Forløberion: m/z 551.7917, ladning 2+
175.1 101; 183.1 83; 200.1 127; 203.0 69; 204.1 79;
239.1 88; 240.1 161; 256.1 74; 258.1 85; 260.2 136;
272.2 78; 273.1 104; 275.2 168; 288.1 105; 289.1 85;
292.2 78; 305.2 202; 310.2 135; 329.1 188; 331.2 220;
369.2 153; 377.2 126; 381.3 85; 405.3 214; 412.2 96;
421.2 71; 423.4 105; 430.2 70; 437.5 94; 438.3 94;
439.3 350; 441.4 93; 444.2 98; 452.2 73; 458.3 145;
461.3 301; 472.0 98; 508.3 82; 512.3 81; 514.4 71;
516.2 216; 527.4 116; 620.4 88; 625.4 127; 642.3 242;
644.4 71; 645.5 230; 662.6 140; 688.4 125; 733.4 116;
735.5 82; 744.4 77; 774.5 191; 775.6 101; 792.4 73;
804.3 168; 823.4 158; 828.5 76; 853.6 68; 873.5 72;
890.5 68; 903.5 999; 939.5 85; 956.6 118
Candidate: AQEELASVQK
Posterior probability: 0.99
Other candidates: nothing close
Molecular formula: C46H79N13O18 | Share of listed intensity explained: 39% | Cleavages seen: 6 of 9 | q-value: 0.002 | Observed mass: 1101.569 Da | Residues whose order the peaks leave open: A1-Q2, L5-A6, S7-V8
Fragment assignments:
903.5,y8
461.3,y4
642.3,b6
645.5,y6
774.5,y7
329.1,b3
275.2,y2
458.3,b4
200.1,b2
625.4,b6-NH3
956.6,b9
775.6,y7 iso1
939.5,b9-NH3
183.1,b2-NH3
828.5,b8
452.2,y8^2+
514.4,y5-H2O
430.2,a4

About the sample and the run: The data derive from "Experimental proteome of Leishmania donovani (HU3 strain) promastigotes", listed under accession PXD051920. Sampled organism(s): Leishmania donovani. Conditions of this sample: strain: HU3; material: promastigote cells; time: mid-logarithmic growth phase; medium: RPMI with 10% fetal bovine serum and hemin. The peptides come from proteins digested with trypsin. Analysis was carried out on LTQ Orbitrap Velos. The fragment scans are low resolution (about ±0.5 m/z).